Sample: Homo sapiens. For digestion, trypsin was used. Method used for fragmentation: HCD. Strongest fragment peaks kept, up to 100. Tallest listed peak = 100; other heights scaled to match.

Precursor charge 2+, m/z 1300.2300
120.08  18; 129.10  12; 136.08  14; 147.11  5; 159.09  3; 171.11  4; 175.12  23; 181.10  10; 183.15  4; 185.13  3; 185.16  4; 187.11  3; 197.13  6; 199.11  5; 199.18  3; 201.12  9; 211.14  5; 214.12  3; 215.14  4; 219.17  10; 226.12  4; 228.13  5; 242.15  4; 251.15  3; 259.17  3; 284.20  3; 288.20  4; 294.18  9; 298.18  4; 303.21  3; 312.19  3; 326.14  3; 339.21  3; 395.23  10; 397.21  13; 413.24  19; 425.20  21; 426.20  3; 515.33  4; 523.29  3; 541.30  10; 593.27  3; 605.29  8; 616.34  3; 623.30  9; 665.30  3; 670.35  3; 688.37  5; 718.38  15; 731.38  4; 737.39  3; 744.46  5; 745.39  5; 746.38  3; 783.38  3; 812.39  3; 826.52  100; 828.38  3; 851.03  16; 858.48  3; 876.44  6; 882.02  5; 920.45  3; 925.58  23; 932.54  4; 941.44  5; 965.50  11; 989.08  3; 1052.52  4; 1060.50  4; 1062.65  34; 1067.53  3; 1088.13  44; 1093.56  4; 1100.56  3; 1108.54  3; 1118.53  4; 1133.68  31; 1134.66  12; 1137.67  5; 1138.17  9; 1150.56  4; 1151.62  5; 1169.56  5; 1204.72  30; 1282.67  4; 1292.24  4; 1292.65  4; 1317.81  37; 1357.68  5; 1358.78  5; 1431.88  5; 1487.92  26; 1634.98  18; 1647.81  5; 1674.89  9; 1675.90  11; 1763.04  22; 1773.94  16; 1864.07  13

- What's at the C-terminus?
  Arginine, R.

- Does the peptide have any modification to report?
  Affirmative: cyclisation to pyroglutamate on the N-terminus.

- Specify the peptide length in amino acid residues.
  Its length is 25 residues.

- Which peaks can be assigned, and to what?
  {"120.08": "F immonium", "171.11": "GI internal", "175.12": "y_1", "181.10": "PT-H2O internal", "185.13": "LA internal", "197.13": "VP internal", "199.11": "PT internal", "215.14": "TL internal", "228.13": "QV internal", "242.15": "LQ internal", "284.20": "GIL internal", "288.20": "y_2", "294.18": "PTL-H2O internal", "298.18": "VPT internal", "312.19": "PTL internal", "326.14": "b_3", "397.21": "a_4", "413.24": "PTLT internal", "425.20": "b_4", "515.33": "y_4", "541.30": "PTLTGA internal", "605.29": "b_6-H2O", "623.30": "b_6", "718.38": "b_7-H2O", "744.46": "y_14 2+", "826.52": "y_7", "876.44": "b_9-H2O", "882.02": "y_17 2+", "925.58": "y_8", "932.54": "y_18 2+", "965.50": "b_10", "989.08": "y_19 2+", "1062.65": "y_9", "1088.13": "y_21 2+", "1133.68": "y_10", "1137.67": "y_22 2+", "1138.17": "y_22 2+ M+1", "1204.72": "y_11", "1282.67": "b_13", "1317.81": "y_12", "1487.92": "y_14", "1634.98": "y_15", "1674.89": "b_17", "1675.90": "b_17 M+1", "1763.04": "y_17", "1773.94": "b_18", "1864.07": "y_18"}

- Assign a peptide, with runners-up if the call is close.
  [Gln->pyro-Glu]-QVDVPTLTGAFGILAAHVPTLQVLR [confident, 99%]

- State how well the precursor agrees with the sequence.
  -3.0 ppm, based on a calculated m/z of 1300.2340.

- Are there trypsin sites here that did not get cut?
  No missed sites.

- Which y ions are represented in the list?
  y1, y2, y4, y7, y8, y9, y10, y11, y12, y14, y15, y17, y18, y19, y21 and y22.